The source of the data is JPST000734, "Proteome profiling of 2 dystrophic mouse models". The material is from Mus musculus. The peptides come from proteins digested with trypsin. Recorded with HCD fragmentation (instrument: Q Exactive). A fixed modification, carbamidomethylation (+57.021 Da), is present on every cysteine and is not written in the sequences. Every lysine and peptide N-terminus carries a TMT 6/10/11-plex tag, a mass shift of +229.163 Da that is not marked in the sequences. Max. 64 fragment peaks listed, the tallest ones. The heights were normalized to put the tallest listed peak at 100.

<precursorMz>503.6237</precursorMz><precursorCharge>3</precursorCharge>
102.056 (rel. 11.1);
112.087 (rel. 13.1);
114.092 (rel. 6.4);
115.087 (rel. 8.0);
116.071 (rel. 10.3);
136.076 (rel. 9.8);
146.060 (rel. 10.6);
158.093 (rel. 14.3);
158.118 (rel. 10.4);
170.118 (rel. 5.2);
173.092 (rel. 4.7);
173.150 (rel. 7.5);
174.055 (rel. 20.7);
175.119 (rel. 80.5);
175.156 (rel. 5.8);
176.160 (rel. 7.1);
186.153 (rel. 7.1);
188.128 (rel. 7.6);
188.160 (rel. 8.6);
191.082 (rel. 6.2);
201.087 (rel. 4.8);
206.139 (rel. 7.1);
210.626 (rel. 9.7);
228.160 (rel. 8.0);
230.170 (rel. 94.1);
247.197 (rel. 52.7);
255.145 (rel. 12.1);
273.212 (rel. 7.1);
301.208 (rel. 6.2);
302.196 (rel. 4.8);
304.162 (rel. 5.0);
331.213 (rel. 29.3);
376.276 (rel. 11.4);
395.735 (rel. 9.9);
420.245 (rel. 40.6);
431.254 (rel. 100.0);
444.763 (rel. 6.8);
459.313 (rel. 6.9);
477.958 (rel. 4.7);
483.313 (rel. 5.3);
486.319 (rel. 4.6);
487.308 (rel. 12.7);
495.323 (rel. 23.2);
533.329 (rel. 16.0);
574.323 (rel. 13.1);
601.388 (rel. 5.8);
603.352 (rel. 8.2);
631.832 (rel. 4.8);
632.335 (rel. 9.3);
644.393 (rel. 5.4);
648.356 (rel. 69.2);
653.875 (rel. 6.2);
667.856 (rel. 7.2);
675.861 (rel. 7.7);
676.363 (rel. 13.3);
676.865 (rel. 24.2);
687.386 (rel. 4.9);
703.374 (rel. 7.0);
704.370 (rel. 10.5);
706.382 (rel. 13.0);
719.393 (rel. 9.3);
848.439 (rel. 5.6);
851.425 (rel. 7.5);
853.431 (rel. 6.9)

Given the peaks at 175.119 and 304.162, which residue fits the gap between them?
The separation is 129.043, consistent with glutamate (E) at residue mass 129.043.

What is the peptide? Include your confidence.
W[Trp->Kynurenin]IDAEKER 0.90

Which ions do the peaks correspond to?
- 102.06: imm(E)
- 112.09: imm(R-NH3)
- 158.09: y1-NH3
- 173.09: int(AE-CO)
- 175.12: y1
- 201.09: int(AE)
- 230.17: cleaved tag
- 304.16: y2
- 331.21: y3++
- 395.74: y4++
- 420.25: b1
- 431.25: y5++
- 459.31: int(EK-CO)
- 487.31: int(EK)
- 533.33: b2
- 603.35: b6++
- 644.39: y3-NH3
- 648.36: b3
- 687.39: int(AEKE)
- 719.39: b4
- 848.44: b5

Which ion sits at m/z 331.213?
That's y3++ at m/z 331.213, in other words the last 3 residues (KER), charge 2+.